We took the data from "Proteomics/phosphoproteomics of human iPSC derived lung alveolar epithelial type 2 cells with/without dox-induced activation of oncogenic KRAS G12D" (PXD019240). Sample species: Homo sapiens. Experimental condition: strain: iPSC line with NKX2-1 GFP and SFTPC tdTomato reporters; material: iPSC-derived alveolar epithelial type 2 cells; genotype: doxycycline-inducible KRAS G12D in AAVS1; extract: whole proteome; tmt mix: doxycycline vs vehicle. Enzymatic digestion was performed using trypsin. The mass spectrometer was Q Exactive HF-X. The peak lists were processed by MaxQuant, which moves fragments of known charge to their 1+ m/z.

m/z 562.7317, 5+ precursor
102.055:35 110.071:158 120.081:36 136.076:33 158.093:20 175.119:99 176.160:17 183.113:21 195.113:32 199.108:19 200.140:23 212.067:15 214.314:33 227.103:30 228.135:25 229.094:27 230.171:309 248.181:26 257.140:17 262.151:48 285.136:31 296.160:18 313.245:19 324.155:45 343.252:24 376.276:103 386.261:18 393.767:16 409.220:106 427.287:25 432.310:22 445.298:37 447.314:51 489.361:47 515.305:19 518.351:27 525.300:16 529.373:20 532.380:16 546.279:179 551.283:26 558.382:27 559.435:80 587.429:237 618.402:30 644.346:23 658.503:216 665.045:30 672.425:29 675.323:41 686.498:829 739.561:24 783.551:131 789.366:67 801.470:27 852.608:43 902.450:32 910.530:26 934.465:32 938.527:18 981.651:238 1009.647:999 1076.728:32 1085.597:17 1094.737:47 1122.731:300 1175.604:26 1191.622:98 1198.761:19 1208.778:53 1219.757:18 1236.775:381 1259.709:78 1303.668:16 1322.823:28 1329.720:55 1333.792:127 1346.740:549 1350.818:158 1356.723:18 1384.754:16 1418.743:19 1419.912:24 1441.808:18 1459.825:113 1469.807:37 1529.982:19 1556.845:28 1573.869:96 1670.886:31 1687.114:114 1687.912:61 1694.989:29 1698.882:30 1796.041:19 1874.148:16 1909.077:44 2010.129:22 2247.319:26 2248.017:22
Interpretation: [+229.1629]-K[+229.1629]VPPELNNISK[+229.1629]LNEHFSR
Posterior probability: 99%
Other candidates: none found
PTMs: a TMT 6/10/11-plex tag on the N-terminus, a TMT 6/10/11-plex tag on K1 and a TMT 6/10/11-plex tag on K11
Formula: C118[13C]12H212N31[15N]3O34
Calculated monoisotopic mass: 2808.6219 Da
Intensity explained: 82%
Bonds covered: 16 of 17
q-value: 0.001
Protein: RNA-binding protein 26 (RBM26, Q5T8P6)
Location: 538-555
Precursor neutral mass: 2808.622 Da
Residues whose order the peaks leave open: P4-E5
Identified fragments: y1 +R = 175.119; y2 +S = 262.151; y3 +F = 409.220; y4 +H = 546.279; y5 +E = 675.323; y6 +N = 789.366; y7 +L = 902.450; y8 +K[+229.1629] = 1259.709; y9 +S = 1346.740; y10 +I = 1459.825; y11 +N = 1573.869; y11+++ = 525.300; y12 +N = 1687.912; b1 +[+229.1629]-K[+229.1629] = 587.429; b2 +V = 686.498; b3 +P = 783.551; b5 +PE = 1009.647; b6 +L = 1122.731; b7 +N = 1236.775; b8 +N = 1350.818; y1-NH3 = 158.093; y9-NH3 = 1329.720; y10-H2O = 1441.808; y11-NH3 = 1556.845; y12-NH3 = 1670.886; b7-NH3 = 1219.757; b8-NH3 = 1333.792; b14-NH3 = 2247.319; a1 = 559.435; a2 = 658.503; a5 = 981.651; a6 = 1094.737; a7 = 1208.778; a8 = 1322.823; internal-PP = 195.113; internal-PE-CO = 199.108; internal-LN-CO = 200.140; internal-PE = 227.103; internal-LN = 228.135; internal-NN = 229.094; internal-HF-CO = 257.140; internal-HF = 285.136; internal-PPE = 324.155; internal-SK[+229.1629]-H2O = 427.287; internal-SK[+229.1629] = 445.298; internal-PPELN = 551.283; internal-ISK[+229.1629] = 558.382; internal-NISK[+229.1629] = 672.425; imm. E = 102.055; imm. H = 110.071; imm. F = 120.081; tag ion = 230.171